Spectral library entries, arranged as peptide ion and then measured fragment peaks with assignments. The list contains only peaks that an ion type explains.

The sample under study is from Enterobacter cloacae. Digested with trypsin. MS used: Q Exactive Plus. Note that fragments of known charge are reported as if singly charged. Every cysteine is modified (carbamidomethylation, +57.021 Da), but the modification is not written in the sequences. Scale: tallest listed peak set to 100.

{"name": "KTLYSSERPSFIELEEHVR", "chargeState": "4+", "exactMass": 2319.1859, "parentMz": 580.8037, "ms2": [[84.045,16,"imm. E-18"],[84.082,63,"imm. K-17"],[86.097,100,"imm. L/I"],[102.056,21,"imm. E"],[110.072,24,"imm. H"],[120.081,37,"imm. F"],[136.076,44,"imm. Y"],[175.119,31,"y1"],[274.188,31,"y2"],[383.192,5,"y6-17^2"],[411.245,5,"y3"],[540.291,14,"y4"],[669.334,15,"y5"],[782.417,11,"y6"],[907.962,12,"y15^2"],[911.456,8,"y7"],[1296.657,7,"b11"],[1977.961,27,"y16"]]}
Conf.: secure

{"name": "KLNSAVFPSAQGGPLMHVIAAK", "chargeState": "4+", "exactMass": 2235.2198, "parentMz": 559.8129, "ms2": [[157.098,10,"internal PS-28"],[185.092,12,"internal PS"],[201.124,48,"y2-17"],[218.150,14,"y2"],[273.120,9,"internal NSA"],[289.187,21,"y3"],[372.190,12,"internal NSAV"],[384.187,9,"internal PSAQ"],[402.273,19,"y4"],[501.342,13,"y5"],[518.802,13,"y10^2"],[585.375,13,"a6"],[595.362,12,"b6-18"],[596.346,11,"b6-17"],[613.368,100,"b6"],[638.401,38,"y6"],[732.442,10,"a7"],[743.416,9,"b7-17"],[760.437,77,"b7"],[769.439,29,"y7"],[979.580,39,"y9"],[1036.598,12,"y10"],[1093.621,86,"y11"],[1204.657,60,"y12-17"],[1292.719,18,"y13"],[1379.748,20,"y14"],[1476.802,75,"y15"]]}
Conf.: secure

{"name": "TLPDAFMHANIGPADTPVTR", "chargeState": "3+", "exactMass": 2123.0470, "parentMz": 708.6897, "ms2": [[175.119,11,"y1"],[185.093,6,"internal PD-28"],[187.144,94,"a2"],[213.087,17,"internal PD"],[215.139,20,"b2"],[228.135,17,"y4-17^2"],[284.125,12,"internal PDA"],[326.171,6,"internal LPD"],[431.193,6,"internal PDAF"],[472.289,25,"y4"],[562.232,4,"internal PDAFM"],[573.336,50,"y5"],[688.363,25,"y6"],[699.292,18,"internal PDAFMH"],[759.402,18,"y7"],[856.454,50,"y8"],[895.464,5,"y9-18"],[913.475,80,"y9"],[1026.558,15,"y10"],[1140.604,21,"y11"],[1211.642,25,"y12"],[1348.700,30,"y13"],[1697.847,19,"y16"],[1812.869,16,"y17"],[1891.911,7,"y18-18"],[1909.924,100,"y18"]]}
Conf.: secure

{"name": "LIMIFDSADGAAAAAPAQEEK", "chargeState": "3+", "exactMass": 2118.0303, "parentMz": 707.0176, "ms2": [[147.112,2,"y1"],[169.098,3,"internal AP"],[199.181,23,"a2"],[214.118,4,"internal AAA"],[217.137,5,"internal IM-28"],[227.175,23,"b2"],[244.093,2,"internal ADG"],[245.132,3,"internal IM"],[297.156,6,"internal PAQ"],[358.216,15,"b3"],[386.698,2,"y7^2"],[387.192,4,"y3-18"],[405.198,2,"y3"],[426.198,7,"internal PAQE"],[443.307,2,"a4"],[471.302,5,"b4"],[515.247,2,"y4-18"],[533.258,6,"y4"],[555.241,6,"internal PAQEE"],[604.295,7,"y5"],[618.370,2,"b5"],[701.347,100,"y6"],[754.374,3,"y7-18"],[772.385,37,"y7"],[843.422,35,"y8"],[914.460,25,"y9"],[985.497,15,"y10"],[1063.514,11,"b10"],[1116.547,2,"b11-18"],[1134.548,15,"b11"],[1205.587,7,"b12"]]}
Conf.: secure

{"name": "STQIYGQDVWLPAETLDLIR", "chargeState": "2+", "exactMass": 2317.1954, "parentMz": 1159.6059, "ms2": [[214.155,2,"internal QI-28"],[230.114,1,"internal TQ"],[242.150,2,"internal QI"],[288.203,1,"y2"],[299.135,10,"b3-18"],[317.146,14,"b3"],[349.151,2,"internal YGQ"],[400.182,1,"internal GQDV"],[401.287,9,"y3"],[402.232,3,"a4"],[412.220,1,"b4-18"],[430.230,11,"b4"],[464.179,4,"internal YGQD"],[516.316,3,"y4"],[565.300,2,"a5"],[575.281,2,"b5-18"],[593.295,4,"b5"],[627.296,1,"internal PAETLD"],[629.397,2,"y5"],[632.309,1,"b6-18"],[730.447,6,"y6"],[778.372,2,"b7"],[859.496,2,"y7"],[875.388,2,"b8-18"],[893.399,3,"b8"],[930.535,3,"y8"],[974.457,1,"b9-18"],[992.469,4,"b9"],[1009.560,3,"y9-18"],[1027.579,100,"y9"],[1140.664,33,"y10"],[1178.551,3,"b10"],[1273.621,2,"b11-18"],[1291.636,5,"b11"],[1326.744,54,"y11"],[1425.812,18,"y12"],[1540.839,22,"y13"],[1651.874,3,"y14-17"],[1668.897,7,"y14"],[1708.894,2,"y15-17"],[1725.919,36,"y15"],[1888.982,26,"y16"]]}
Conf.: secure